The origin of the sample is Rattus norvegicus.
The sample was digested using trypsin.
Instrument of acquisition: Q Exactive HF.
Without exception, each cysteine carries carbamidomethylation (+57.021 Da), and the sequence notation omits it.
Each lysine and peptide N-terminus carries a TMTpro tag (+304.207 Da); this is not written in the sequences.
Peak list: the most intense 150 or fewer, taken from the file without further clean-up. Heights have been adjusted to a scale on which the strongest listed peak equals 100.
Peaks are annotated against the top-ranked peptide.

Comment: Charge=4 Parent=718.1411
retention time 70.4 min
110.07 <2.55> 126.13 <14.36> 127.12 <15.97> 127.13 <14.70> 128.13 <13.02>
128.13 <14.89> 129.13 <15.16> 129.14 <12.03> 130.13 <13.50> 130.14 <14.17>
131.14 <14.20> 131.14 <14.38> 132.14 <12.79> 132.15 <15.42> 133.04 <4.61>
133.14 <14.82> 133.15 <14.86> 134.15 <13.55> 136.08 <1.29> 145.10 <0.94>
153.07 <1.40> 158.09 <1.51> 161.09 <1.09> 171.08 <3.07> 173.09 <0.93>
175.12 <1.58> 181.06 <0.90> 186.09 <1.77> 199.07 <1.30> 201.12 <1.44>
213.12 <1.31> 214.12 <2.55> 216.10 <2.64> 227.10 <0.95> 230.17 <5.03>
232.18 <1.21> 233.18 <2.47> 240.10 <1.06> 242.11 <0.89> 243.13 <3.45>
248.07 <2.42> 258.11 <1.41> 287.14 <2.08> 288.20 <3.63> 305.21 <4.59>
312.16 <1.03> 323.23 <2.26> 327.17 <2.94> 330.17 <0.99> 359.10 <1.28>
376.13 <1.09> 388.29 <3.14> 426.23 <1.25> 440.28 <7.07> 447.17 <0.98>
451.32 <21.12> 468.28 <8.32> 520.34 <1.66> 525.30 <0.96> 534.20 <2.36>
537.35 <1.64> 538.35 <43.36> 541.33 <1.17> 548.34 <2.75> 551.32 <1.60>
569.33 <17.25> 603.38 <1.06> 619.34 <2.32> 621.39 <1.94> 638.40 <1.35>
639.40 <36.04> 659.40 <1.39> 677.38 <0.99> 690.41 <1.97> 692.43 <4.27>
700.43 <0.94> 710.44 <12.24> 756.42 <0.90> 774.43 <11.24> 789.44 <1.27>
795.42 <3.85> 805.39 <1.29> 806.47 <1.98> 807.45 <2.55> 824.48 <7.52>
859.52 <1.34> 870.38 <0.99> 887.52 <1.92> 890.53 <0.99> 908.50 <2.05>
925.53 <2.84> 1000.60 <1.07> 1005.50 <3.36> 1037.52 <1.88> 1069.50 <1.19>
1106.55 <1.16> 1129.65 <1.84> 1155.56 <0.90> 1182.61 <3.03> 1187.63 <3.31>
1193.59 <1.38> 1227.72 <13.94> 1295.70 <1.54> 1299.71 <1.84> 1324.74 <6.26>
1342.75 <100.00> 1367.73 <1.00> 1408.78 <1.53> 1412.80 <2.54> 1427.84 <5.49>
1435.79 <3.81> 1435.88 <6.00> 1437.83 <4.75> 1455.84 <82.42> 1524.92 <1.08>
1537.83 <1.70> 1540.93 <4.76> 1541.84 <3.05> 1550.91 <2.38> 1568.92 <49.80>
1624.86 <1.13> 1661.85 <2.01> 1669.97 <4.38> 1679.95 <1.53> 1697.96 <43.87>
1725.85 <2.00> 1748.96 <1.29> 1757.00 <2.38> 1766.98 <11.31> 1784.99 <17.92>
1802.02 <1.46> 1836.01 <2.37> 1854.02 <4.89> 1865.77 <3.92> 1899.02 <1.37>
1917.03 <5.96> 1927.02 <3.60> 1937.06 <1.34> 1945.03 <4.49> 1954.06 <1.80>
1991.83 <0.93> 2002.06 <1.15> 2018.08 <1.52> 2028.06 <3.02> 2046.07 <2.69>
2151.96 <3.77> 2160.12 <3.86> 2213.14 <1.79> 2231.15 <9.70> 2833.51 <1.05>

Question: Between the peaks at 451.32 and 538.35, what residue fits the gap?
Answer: Delta = 87.03; match: serine (S) (residue mass 87.03).

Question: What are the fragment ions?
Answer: y(1) +K = 451.32; y(2) +S = 538.35; y(3) +T = 639.40; y(4) +A = 710.44; y(5) +N = 824.48; y(6) +T = 925.53; b(1) +Y = 468.28; b(2) +T = 569.33; b(4) +PE = 795.42; b(5) +K = 1227.72; b(6) +D = 1342.75; b(7) +I = 1455.84; b(8) +L = 1568.92; b(9) +E = 1697.96; b(10) +S = 1784.99; b(11) +C = 1945.03; b(12) +T = 2046.07; b(13) +N = 2160.12; b(14) +A = 2231.15; y(2)-H2O = 520.34; y(3)-H2O = 621.39; y(4)-H2O = 692.43; y(5)-H2O = 806.47; y(5)-NH3 = 807.45; y(6)-NH3 = 908.50; y(8)-NH3 = 1155.56; b(2)-H2O = 551.32; b(6)-H2O = 1324.74; b(7)-H2O = 1437.83; b(8)-H2O = 1550.91; b(9)-H2O = 1679.95; b(10)-H2O = 1766.98; b(11)-H2O = 1927.02; b(12)-H2O = 2028.06; b(14)-H2O = 2213.14; a(1) = 440.28; a(2) = 541.33; a(7) = 1427.84; a(8) = 1540.93; a(9) = 1669.97; a(10) = 1757.00; a(11) = 1917.03; a(12) = 2018.08; int AT-CO = 145.10; int NA-CO = 158.09; int AT = 173.09; int NA = 186.09; int TN = 216.10; int PE = 227.10; int LE = 243.13; int SC = 248.07; int TNA = 287.14; int LES-H2O = 312.16; int LES = 330.17; int CTN = 376.13; int CTNA = 447.17; int KD = 548.34; int PEK = 659.40; int EKD = 677.38; int PEKD = 774.43; int PEKDI = 887.52; int PEKDIL = 1000.60; imm. C(cam) = 133.04; imm. Y = 136.08; whole tag = 305.21; reporter = 126.13; reporter = 127.12; reporter = 127.13; reporter = 128.13; reporter = 128.13; reporter = 129.13; reporter = 129.14; reporter = 130.13; reporter = 130.14; reporter = 131.14; reporter = 131.14; reporter = 132.14; reporter = 132.15; reporter = 133.14; reporter = 133.15; reporter = 134.15

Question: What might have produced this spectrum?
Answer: YTPEKDILESCTNATSK, 0.99

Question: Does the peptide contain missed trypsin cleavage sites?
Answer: 1; cleavage was missed after K5.

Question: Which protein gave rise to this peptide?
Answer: Cationic amino acid transporter 2 (Slc7a2, B5D5N9), residues 444 to 460 (other genes whose proteins hold it: 2).

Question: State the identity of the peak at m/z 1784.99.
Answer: m/z 1784.99 corresponds to b(10), i.e. the first 10 residues (YTPEKDILES), charge 1+.

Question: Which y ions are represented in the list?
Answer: y1, y2, y3, y4, y5 and y6.